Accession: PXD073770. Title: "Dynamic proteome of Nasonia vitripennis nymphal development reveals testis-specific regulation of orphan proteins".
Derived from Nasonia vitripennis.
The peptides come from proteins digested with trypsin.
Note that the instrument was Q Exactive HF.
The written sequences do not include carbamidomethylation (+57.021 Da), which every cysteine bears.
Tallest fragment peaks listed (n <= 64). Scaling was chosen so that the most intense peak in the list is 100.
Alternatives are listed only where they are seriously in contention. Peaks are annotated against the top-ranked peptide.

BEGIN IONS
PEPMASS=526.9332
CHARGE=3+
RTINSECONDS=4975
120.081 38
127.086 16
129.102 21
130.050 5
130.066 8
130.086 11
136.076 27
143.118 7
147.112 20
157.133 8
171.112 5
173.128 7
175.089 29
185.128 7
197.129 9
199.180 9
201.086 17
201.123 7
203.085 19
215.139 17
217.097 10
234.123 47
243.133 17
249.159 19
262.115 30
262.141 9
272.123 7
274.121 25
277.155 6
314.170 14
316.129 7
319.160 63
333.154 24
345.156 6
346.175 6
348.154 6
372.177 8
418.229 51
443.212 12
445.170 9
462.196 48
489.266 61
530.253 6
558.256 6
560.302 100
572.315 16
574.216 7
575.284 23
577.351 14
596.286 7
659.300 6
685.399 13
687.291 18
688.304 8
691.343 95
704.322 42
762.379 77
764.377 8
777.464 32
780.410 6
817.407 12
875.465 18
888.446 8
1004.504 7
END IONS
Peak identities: [(120.08, "imm F"), (129.10, "y1-H2O+"), (130.09, "y1-NH3+"), (143.12, "AV-CO internal"), (147.11, "y1+"), (157.13, "IA-CO internal"), (171.11, "AV internal"), (175.09, "AM-CO internal"), (185.13, "IA internal"), (201.09, "AE internal"), (203.09, "AM internal"), (215.14, "EI-CO internal"), (234.12, "a2+"), (243.13, "EI internal"), (262.12, "b2+"), (262.14, "y2+"), (272.12, "VGD internal"), (274.12, "AMA internal"), (314.17, "AEI internal"), (316.13, "b3-NH3+"), (319.16, "y3+"), (333.15, "b3+"), (345.16, "AMAA internal"), (346.18, "y7++"), (348.15, "FAE internal"), (372.18, "EIE internal"), (418.23, "y4+"), (443.21, "AEIE internal"), (445.17, "b4-NH3+"), (462.20, "b4+"), (489.27, "y5+"), (558.26, "b5-NH3+"), (560.30, "y6+"), (575.28, "b5+"), (687.29, "b6-NH3+"), (691.34, "y7+"), (704.32, "b6+"), (762.38, "y8+"), (817.41, "b7+"), (875.47, "y9+"), (888.45, "b8+"), (1004.50, "y10+")]
Likeliest peptide: NFAEIEIAMAAVGDK
Confidence: confident
Runners-up: nothing close
Molecular formula: C69H111N17O23S; Theoretical neutral mass: 1577.7759 Da; Precursor mass error: +1.2 ppm; Intensity explained: 81%; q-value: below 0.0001; Species: Nasonia vitripennis; Observed mass: 1577.778 Da; Stretches of unproven order: N1-F2